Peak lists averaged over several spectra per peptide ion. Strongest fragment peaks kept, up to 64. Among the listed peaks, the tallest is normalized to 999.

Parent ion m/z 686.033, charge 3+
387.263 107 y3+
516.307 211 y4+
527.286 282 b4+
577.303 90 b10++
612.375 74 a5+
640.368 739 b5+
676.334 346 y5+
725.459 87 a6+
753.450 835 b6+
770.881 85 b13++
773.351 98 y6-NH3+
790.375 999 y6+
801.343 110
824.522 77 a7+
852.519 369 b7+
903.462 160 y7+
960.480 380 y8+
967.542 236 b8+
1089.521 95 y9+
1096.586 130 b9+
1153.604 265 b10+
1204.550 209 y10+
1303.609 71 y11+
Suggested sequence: RLEQLLVDEGINC[Carbamidomethyl]EIVR
Match probability: 0.99
Close rivals: none close
Modifications: carbamidomethylation on C13 | Elemental formula: C87H150N26O29S | Calculated monoisotopic mass: 2055.0783 Da | Share of listed intensity explained: 98% | Backbone bonds with an ion: 11 of 16 | Residues whose order the peaks leave open: R1-Q4, I15-R17

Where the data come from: Organism: Zea mays. The method of fragmentation was CID.